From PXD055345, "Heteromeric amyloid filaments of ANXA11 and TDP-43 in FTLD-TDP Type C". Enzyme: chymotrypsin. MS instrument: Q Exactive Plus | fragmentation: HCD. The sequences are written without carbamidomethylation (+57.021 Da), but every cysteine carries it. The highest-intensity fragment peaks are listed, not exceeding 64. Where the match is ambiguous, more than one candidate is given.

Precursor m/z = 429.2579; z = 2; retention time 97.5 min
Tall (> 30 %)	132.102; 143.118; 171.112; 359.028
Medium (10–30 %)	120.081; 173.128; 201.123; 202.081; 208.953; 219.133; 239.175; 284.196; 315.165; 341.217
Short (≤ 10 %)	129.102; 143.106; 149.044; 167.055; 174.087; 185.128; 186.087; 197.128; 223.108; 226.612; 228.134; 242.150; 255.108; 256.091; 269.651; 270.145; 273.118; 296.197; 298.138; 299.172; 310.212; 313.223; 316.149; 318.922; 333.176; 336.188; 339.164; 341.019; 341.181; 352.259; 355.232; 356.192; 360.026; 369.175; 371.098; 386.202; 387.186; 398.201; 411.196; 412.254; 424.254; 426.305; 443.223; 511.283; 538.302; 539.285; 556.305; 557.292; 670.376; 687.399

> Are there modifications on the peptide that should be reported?
No modification to report.

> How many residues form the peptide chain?
Number of residues: 9.

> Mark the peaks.
132.102	y1 +L
219.133	y2 +S
333.176	y3 +N
687.399	y7
171.112	b2 +GL
284.196	b3 +L
341.217	b4 +G
201.123	y2-H2O
315.165	y3-H2O
316.149	y3-NH3
386.202	y4-H2O
387.186	y4-NH3
556.305	y6-H2O
557.292	y6-NH3
670.376	y7-NH3
143.118	a2
313.223	a4
174.087	NS-CO internal
185.128	LA internal
186.087	AN internal
202.081	NS internal
242.150	GLA internal
255.108	ANS-H2O internal
273.118	ANS internal
299.172	LAN internal
355.232	LGLA internal
356.192	GLAN internal

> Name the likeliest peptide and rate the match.
GLLGLANSL, fairly confident, 95%

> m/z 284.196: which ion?
The peak at m/z 284.196 comes from b3, that is, the first 3 residues (GLL), charge 1+.